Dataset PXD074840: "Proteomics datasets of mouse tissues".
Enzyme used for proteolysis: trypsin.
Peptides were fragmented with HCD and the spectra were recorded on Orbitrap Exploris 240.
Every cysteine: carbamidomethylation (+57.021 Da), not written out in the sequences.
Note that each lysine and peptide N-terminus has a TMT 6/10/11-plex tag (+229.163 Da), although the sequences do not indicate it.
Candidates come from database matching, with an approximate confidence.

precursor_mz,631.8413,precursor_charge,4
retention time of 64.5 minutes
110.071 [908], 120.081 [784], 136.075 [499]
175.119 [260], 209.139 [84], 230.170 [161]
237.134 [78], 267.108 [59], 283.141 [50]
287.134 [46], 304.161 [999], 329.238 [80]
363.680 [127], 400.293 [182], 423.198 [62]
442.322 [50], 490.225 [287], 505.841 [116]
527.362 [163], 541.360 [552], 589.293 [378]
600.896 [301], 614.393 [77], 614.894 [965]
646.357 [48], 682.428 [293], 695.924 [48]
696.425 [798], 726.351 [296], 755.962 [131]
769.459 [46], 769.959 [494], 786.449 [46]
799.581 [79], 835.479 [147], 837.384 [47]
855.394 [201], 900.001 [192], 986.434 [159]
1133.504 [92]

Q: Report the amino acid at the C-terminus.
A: R, that is, arginine.

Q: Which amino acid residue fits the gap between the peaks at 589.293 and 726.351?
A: Observed difference: 137.058. Matching residue: histidine (H). Residue mass: 137.059.

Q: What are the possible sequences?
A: VLKPGGAFYFMEHVADER - 99%

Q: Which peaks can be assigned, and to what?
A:
* 110.07 = immonium H
* 120.08 = immonium F
* 136.08 = immonium Y
* 175.12 = y1
* 209.14 = internal-HV-CO
* 230.17 = intact tag
* 237.13 = internal-HV
* 267.11 = internal-EH
* 283.14 = internal-PGGA
* 287.13 = y2-NH3
* 304.16 = y2
* 329.24 = b1
* 363.68 = y6 2+
* 400.29 = b3 2+
* 423.20 = internal-HVAD
* 442.32 = b2
* 490.23 = y4
* 505.84 = b6 2+
* 541.36 = b7 2+
* 589.29 = y5
* 614.89 = b8 2+
* 696.43 = b9 2+
* 726.35 = y6
* 769.96 = b10 2+
* 799.58 = b3
* 835.48 = b11 2+
* 837.38 = y7-H2O
* 855.39 = y7
* 900.00 = b12 2+
* 986.43 = y8
* 1133.50 = y9

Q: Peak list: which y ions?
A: y1, y2, y4, y5, y6, y7, y8 and y9.

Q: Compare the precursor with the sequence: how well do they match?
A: m/z calculated: 631.8410. Resulting error: +0.4 ppm.